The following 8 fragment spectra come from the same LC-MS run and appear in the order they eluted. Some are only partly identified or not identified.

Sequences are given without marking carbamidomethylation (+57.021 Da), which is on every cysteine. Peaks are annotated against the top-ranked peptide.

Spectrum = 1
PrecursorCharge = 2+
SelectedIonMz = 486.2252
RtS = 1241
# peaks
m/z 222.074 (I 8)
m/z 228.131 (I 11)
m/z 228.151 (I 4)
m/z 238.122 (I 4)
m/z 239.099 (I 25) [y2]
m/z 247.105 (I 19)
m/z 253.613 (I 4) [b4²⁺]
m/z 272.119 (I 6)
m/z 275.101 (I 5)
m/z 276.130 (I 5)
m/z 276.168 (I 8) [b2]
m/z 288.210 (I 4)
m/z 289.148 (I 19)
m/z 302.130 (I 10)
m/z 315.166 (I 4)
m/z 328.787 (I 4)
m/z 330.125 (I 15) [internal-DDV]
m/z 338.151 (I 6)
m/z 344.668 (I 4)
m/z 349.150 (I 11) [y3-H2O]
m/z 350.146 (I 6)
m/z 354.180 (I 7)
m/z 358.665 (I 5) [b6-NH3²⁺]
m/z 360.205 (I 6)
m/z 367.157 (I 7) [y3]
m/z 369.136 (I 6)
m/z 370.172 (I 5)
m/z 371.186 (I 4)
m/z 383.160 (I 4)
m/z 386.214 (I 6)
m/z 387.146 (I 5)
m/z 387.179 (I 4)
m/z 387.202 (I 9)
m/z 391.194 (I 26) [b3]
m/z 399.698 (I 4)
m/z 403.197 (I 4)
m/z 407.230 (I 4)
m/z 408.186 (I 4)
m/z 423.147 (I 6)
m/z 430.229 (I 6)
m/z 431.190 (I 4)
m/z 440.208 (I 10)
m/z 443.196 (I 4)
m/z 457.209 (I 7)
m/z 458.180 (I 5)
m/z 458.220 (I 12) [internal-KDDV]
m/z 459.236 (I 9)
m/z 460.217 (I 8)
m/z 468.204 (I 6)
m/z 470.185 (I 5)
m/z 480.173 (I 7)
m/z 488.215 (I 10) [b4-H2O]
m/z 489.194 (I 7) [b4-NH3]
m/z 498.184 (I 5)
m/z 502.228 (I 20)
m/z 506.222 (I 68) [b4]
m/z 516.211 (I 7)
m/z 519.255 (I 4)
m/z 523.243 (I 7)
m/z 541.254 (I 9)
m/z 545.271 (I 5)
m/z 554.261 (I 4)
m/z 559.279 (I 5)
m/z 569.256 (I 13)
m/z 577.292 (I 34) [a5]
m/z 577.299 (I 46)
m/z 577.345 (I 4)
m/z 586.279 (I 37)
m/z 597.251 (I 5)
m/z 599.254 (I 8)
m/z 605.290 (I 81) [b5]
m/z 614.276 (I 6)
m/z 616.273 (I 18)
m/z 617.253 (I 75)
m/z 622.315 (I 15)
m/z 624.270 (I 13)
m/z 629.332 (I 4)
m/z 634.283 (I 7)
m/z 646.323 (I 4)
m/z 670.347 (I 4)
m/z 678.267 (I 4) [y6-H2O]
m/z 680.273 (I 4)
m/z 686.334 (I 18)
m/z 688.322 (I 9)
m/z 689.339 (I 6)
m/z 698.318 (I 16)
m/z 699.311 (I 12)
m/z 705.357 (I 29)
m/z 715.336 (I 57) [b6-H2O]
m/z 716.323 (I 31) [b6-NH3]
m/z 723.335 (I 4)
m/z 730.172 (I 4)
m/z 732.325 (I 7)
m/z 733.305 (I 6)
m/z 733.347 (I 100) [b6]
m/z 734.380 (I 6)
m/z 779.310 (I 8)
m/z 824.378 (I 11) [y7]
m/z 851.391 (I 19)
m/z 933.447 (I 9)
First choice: FKDDVQYG (98%)

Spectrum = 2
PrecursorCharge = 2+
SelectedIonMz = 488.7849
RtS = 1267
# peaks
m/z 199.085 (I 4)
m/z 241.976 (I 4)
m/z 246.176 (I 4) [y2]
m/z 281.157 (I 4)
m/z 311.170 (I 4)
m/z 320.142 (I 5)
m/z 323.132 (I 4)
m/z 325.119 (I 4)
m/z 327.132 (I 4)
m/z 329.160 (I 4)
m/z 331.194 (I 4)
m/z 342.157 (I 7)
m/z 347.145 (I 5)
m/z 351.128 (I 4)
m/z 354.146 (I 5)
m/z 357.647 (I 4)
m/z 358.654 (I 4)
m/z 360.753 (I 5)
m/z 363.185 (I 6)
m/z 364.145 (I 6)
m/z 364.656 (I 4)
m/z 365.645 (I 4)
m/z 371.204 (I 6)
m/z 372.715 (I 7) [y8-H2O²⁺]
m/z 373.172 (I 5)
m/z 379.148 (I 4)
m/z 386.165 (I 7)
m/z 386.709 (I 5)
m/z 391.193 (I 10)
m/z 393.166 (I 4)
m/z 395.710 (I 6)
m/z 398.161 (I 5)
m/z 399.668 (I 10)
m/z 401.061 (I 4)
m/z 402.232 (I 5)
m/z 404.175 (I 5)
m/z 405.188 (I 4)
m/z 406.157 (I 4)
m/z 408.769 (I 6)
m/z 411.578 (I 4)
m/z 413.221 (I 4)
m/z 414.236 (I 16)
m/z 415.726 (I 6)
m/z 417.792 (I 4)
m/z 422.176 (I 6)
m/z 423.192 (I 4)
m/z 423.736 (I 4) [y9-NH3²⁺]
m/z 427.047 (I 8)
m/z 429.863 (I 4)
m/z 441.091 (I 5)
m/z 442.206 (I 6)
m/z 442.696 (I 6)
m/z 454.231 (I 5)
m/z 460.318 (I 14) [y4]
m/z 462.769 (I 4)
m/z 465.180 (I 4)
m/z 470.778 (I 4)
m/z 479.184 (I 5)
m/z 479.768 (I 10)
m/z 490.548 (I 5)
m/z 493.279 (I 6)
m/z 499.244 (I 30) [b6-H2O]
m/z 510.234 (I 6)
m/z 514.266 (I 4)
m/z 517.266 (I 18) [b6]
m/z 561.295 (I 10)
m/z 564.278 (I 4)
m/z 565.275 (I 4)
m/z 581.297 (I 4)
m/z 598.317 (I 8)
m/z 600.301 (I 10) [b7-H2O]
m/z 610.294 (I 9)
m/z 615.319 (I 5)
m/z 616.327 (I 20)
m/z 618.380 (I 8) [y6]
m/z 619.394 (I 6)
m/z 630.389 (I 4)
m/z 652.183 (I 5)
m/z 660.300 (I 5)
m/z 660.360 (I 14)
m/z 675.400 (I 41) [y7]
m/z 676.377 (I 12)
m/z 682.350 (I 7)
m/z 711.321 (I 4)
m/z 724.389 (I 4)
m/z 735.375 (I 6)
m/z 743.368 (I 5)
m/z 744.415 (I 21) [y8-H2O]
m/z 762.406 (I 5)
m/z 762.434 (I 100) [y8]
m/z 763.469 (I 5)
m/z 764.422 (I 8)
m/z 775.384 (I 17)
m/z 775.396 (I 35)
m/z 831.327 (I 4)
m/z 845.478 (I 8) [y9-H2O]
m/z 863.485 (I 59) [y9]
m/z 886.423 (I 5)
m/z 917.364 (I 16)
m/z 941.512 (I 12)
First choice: LTSGSATLVK (99%)

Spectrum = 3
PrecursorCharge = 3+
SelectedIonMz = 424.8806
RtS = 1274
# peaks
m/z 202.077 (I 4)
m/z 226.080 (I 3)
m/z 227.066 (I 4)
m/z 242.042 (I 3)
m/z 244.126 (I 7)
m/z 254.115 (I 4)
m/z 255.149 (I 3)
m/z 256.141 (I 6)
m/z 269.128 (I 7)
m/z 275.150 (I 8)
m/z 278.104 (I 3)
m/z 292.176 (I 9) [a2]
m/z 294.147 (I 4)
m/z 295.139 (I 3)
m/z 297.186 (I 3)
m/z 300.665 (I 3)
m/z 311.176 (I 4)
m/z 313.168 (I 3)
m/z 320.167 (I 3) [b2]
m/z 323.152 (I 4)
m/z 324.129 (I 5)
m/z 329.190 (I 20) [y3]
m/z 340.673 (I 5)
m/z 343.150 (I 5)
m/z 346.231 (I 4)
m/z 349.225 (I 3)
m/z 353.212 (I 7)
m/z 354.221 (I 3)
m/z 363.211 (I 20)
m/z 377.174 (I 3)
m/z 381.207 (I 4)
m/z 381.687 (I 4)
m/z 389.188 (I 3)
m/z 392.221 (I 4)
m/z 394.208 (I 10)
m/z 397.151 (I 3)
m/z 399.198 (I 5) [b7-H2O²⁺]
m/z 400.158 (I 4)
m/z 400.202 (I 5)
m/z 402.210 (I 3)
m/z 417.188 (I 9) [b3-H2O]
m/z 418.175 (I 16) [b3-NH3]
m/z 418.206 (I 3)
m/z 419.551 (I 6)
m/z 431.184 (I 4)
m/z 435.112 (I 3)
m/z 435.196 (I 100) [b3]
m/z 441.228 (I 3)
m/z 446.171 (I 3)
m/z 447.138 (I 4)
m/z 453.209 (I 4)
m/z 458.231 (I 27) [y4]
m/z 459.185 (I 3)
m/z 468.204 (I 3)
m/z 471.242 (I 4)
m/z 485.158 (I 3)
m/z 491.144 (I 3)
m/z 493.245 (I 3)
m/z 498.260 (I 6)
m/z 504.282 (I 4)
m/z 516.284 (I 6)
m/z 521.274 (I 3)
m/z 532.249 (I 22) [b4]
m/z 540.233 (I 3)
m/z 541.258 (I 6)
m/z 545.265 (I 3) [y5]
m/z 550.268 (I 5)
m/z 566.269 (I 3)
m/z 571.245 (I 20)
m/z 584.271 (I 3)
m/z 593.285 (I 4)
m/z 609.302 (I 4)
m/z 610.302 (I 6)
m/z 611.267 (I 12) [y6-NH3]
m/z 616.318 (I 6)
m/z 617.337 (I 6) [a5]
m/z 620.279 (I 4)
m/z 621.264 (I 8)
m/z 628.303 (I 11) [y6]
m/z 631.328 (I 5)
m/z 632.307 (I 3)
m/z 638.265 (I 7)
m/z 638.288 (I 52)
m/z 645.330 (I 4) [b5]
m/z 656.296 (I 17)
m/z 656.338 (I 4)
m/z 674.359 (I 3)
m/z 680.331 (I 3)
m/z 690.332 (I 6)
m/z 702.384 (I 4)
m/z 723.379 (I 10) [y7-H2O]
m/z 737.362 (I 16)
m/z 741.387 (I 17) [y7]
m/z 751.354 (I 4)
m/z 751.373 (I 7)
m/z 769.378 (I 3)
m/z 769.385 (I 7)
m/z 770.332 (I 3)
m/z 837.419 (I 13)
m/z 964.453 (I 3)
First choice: RYDPLT[-18.0106]SEGPR (85%); or something else (15%)

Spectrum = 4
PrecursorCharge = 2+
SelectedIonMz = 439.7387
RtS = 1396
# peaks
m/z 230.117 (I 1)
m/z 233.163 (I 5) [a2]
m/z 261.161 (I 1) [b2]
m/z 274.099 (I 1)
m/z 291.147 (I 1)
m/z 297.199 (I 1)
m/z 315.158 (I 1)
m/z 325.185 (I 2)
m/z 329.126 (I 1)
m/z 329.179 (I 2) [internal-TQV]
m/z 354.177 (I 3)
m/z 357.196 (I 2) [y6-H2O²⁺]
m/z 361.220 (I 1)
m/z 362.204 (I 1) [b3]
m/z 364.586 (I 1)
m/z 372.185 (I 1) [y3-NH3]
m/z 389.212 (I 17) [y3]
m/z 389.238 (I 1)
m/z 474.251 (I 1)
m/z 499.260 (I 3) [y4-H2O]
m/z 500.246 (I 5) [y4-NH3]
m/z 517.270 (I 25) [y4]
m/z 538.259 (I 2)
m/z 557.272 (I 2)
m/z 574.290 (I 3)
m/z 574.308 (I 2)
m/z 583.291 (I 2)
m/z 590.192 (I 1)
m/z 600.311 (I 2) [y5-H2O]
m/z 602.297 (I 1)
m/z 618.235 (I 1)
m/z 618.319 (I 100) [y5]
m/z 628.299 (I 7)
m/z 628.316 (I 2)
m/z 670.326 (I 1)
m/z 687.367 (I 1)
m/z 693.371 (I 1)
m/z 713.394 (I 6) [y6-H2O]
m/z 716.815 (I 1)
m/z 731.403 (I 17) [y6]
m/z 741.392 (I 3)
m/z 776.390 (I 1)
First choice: FLTQVDR (98%)

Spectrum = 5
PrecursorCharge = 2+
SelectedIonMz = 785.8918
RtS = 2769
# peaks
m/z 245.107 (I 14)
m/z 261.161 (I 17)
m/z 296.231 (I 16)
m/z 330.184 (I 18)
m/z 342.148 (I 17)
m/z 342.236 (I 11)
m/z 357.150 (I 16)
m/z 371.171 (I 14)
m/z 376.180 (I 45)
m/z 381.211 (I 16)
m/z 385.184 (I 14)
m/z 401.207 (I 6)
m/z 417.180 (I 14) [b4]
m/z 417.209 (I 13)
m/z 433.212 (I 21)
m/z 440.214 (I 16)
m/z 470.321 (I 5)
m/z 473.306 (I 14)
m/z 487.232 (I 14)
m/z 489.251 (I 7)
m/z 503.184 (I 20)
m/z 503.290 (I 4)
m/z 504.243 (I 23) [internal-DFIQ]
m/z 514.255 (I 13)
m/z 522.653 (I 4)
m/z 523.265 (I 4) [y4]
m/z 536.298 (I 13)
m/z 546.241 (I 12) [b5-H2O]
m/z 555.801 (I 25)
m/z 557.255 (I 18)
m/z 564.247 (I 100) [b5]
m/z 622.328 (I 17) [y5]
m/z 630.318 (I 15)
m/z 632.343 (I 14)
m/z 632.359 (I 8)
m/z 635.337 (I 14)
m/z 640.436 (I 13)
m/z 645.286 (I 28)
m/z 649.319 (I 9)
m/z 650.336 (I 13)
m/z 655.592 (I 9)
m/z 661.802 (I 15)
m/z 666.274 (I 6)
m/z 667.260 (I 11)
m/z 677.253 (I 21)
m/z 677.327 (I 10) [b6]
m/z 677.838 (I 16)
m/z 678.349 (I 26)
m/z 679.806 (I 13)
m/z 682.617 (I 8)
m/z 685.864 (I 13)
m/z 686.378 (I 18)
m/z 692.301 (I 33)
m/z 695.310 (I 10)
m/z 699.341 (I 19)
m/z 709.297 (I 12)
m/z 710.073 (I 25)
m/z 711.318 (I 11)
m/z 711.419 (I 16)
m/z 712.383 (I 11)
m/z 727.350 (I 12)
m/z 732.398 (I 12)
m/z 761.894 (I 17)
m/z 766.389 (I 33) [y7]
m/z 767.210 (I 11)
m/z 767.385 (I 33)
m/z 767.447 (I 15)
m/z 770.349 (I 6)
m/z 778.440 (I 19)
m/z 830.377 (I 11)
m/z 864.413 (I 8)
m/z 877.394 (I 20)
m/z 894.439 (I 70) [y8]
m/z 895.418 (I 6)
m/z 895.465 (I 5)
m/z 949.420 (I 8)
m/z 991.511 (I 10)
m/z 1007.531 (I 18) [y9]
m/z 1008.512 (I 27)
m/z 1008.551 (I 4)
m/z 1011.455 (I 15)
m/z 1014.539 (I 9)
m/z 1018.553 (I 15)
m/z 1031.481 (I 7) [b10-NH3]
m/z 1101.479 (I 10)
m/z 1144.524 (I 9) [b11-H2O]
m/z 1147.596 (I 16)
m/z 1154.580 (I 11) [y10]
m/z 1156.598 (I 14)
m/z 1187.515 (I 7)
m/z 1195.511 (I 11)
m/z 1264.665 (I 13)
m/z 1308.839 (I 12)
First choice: GMIDFIQGSVNYAR (80%); or something else (20%)

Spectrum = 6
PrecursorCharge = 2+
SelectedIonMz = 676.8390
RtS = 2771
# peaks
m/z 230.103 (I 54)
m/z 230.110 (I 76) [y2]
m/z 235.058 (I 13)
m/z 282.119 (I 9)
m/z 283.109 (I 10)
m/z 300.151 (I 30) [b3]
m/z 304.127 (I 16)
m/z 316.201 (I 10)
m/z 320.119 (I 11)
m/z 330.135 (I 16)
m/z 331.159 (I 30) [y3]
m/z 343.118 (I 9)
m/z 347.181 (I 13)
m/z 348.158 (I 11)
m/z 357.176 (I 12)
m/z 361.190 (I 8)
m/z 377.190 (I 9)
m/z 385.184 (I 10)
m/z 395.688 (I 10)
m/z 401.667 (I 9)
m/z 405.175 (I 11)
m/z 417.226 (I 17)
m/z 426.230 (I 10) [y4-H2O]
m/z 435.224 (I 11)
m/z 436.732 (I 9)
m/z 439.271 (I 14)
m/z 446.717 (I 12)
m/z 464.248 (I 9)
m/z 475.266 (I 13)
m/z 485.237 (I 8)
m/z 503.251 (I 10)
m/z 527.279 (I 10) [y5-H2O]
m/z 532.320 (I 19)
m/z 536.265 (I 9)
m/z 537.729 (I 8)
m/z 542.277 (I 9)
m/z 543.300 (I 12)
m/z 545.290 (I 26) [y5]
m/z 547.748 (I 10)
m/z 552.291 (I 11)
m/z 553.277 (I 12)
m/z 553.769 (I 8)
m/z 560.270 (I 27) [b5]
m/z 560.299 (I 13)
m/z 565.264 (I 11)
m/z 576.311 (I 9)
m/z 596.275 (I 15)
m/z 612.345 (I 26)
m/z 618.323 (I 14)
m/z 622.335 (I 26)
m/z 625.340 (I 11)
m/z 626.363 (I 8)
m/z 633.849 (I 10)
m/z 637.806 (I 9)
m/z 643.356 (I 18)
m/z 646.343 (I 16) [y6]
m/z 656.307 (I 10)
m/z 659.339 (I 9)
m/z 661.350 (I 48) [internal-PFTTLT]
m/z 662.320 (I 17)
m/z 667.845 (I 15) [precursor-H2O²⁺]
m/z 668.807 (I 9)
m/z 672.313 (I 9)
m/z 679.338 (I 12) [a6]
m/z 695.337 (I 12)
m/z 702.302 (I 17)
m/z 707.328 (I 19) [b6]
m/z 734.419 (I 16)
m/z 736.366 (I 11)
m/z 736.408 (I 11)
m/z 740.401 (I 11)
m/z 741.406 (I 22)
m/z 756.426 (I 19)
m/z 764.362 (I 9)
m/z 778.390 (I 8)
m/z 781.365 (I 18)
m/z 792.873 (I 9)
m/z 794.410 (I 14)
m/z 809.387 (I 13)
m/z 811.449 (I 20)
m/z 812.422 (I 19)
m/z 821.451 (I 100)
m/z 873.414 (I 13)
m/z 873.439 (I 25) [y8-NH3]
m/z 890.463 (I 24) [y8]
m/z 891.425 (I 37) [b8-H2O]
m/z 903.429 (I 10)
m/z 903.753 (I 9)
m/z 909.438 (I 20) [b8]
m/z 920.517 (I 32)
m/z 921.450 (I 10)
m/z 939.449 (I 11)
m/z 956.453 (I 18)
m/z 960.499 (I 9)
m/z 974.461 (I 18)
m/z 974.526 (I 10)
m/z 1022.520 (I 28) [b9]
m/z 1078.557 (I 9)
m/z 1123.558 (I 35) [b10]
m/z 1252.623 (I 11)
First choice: IADYPFTTLTPN (99%)

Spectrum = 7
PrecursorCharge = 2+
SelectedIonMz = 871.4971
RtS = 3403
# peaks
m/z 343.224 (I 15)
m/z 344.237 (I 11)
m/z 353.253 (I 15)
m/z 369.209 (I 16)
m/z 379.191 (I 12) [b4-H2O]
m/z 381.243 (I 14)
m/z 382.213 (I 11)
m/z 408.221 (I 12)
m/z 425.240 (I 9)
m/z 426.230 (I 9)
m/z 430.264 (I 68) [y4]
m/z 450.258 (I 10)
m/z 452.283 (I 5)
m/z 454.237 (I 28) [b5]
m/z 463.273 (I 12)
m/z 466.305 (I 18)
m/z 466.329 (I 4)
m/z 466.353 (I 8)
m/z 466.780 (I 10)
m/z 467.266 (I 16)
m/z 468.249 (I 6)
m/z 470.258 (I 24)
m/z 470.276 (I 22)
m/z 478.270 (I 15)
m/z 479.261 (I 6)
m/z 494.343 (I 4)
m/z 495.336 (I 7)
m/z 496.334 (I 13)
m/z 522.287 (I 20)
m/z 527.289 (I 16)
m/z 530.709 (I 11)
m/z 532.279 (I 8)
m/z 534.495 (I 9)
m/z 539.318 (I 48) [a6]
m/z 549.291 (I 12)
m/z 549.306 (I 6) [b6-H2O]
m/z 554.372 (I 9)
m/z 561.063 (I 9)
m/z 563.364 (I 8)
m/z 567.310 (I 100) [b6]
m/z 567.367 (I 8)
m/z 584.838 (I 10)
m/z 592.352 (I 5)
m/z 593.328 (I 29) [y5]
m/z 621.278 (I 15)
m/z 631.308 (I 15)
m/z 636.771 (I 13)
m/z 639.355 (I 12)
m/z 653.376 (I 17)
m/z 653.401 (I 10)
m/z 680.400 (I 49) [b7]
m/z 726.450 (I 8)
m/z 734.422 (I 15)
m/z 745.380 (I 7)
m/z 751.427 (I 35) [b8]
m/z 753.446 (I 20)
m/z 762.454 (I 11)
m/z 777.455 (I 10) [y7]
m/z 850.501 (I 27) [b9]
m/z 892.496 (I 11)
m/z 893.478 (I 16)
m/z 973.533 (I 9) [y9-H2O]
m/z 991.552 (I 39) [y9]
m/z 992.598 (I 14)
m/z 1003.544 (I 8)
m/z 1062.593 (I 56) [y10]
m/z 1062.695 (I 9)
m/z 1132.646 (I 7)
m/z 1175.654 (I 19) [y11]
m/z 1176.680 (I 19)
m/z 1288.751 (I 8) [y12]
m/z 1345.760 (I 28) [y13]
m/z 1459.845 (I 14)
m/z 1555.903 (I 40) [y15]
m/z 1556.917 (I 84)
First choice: DAPIGLIAVDALYSPVK (90%)

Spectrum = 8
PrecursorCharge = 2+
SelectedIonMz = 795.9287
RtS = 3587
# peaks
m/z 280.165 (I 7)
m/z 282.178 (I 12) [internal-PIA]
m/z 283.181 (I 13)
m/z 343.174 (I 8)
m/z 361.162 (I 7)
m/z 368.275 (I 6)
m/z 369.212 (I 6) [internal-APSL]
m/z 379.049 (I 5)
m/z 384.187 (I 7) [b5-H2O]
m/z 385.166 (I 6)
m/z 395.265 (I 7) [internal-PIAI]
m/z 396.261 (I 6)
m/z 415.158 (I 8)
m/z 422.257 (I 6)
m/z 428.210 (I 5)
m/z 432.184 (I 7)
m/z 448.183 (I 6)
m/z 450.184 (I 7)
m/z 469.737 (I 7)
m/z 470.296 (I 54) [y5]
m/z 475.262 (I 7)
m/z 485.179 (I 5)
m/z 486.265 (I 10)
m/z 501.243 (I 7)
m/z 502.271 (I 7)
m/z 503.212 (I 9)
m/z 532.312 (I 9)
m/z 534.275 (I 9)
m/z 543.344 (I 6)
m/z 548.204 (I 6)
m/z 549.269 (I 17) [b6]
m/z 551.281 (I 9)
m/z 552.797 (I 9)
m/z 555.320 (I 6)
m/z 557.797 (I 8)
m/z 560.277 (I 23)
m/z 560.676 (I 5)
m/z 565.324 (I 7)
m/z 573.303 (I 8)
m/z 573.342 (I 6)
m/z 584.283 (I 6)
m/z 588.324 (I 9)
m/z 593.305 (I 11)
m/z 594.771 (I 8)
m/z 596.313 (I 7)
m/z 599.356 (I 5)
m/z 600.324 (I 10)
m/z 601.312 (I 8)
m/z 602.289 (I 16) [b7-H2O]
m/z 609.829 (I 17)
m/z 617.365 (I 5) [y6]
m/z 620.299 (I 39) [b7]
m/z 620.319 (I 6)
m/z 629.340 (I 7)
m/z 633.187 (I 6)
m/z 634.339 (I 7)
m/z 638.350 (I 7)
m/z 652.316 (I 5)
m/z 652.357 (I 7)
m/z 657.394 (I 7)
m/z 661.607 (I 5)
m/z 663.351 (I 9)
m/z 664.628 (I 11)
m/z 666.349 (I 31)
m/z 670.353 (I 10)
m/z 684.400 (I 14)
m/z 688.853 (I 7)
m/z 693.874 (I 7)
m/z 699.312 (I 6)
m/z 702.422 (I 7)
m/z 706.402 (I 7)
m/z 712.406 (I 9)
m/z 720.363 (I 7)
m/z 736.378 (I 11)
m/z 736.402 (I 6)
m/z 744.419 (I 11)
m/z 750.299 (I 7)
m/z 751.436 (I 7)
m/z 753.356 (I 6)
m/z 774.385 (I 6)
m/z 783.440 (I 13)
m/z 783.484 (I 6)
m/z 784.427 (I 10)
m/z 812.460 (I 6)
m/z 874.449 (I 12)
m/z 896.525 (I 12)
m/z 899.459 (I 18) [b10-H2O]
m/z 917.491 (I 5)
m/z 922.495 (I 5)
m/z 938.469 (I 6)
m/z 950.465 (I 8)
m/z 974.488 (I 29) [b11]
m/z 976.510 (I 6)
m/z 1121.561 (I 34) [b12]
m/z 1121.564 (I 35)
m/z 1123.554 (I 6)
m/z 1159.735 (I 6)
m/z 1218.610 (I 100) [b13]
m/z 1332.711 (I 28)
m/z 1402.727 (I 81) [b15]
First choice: VTSGGFAPSLGFPIAIG (90%)

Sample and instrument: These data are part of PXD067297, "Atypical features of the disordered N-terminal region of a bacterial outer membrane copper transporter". Species sampled: Caulobacter vibrioides NA1000. Sample conditions: strain: NA1000; medium: PYE. Peptides were generated by digestion with trypsin. For these measurements the instrument was timsTOF Pro.